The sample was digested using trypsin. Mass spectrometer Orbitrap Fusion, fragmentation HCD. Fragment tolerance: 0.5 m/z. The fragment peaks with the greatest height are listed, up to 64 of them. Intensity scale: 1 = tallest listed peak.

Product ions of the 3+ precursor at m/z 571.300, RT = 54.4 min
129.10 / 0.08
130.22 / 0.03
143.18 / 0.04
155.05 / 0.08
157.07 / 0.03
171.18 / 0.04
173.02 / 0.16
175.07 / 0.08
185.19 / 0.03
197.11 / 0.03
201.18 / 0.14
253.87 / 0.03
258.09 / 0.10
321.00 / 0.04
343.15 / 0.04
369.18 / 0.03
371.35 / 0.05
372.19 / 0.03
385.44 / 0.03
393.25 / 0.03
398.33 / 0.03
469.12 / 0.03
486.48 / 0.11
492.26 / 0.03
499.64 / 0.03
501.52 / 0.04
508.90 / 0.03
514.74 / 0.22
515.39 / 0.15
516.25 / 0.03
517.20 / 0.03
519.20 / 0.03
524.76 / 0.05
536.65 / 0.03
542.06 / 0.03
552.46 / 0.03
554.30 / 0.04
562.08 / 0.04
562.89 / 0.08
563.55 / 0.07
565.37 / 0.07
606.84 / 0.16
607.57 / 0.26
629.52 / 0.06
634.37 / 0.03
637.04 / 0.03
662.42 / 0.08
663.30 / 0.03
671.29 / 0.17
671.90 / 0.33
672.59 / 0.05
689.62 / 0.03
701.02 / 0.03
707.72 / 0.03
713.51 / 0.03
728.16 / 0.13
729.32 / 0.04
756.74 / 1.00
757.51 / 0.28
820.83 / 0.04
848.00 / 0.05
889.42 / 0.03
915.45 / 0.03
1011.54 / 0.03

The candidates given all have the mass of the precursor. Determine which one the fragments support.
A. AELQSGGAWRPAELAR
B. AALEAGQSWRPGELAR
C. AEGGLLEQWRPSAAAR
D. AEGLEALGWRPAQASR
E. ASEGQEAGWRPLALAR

Option D: AEGLEALGWRPAQASR. A count of matched b and y ions gives 6 for A, 7 for B, 7 for C, 14 for D and 6 for E.

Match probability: 0.99
Assigned peaks:
ion	m/z
y1 +R	175.07
y6	629.52
y8++ +WR	486.48
y9++ +G	514.74
y11++ +AL	606.84
y12++ +E	671.29
y13++ +L	728.16
y14++ +G	756.74
b2 +AE	201.18
b3 +G	258.09
y12-H2O++	662.42
a2	173.02